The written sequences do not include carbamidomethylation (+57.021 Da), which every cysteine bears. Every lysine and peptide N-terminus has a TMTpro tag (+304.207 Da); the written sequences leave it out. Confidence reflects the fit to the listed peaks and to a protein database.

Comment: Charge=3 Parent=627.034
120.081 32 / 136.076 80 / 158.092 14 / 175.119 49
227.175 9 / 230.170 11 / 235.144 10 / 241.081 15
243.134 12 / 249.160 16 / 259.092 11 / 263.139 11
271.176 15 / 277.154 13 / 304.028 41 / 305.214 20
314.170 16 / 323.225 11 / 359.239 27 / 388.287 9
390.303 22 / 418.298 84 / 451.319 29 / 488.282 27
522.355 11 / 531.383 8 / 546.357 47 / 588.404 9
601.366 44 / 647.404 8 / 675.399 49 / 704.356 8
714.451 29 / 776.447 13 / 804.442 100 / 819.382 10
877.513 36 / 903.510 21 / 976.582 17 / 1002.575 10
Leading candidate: IQEEVVYLLEALR
Chance of being right: 99%
Lower-ranked matches: none in contention
Formula: C80[13C]7H144N18[15N]2O25
Explained intensity: 82%
Cleavages seen: 11 of 12
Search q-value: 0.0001
Fragment ions:
  136.076 immonium Y
  158.092 y1-NH3
  175.119 y1
  227.175 internal LL
  235.144 internal VY-CO
  241.081 internal EE-H2O
  243.134 internal LE
  249.160 internal YL-CO
  259.092 internal EE
  263.139 internal VY
  271.176 y2-NH3
  277.154 internal YL
  305.214 cleaved tag
  314.170 internal LEA
  359.239 y3
  390.303 a1
  418.298 b1
  488.282 y4
  546.357 b2
  601.366 y5
  647.404 a3
  675.399 b3
  714.451 y6
  776.447 a4
  804.442 b4
  877.513 y7
  903.510 b5
  976.582 y8
  1002.575 b6

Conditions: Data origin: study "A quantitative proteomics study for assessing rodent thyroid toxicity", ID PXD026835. The material is from Rattus norvegicus. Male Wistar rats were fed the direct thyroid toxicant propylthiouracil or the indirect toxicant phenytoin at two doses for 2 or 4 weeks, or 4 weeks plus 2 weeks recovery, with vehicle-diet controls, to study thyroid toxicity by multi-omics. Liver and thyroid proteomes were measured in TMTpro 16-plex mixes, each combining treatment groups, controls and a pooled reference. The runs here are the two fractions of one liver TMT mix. The sample: strain: Wistar (RjHan:WI), male; material: liver; fraction: 2. The proteins were cleaved with trypsin. For these measurements the instrument was Q Exactive HF and fragmentation was done by HCD.